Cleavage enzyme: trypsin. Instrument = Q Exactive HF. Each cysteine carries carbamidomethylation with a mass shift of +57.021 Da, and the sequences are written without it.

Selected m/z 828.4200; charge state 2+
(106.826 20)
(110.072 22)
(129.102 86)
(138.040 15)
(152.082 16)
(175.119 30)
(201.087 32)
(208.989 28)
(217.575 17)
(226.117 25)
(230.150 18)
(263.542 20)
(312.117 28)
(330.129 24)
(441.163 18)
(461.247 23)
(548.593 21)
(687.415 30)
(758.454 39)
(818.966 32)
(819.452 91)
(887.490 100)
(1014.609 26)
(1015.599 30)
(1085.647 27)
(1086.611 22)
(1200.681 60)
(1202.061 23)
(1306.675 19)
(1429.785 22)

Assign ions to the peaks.
175.119 → y1
461.247 → y4
687.415 → y6
758.454 → y7
887.490 → y8
1015.599 → y9
1086.611 → y10
312.117 → b3
441.163 → b4
330.129 → internal-EAE

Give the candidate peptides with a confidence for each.
(pyro)-QEAEEAKEALLQASR
Confidence: 90%

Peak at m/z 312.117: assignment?
m/z 312.117 = b3; the first 3 residues (QEA), charge 1+.

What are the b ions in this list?
b3 and b4.

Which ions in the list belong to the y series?
y1, y4, y6, y7, y8, y9 and y10.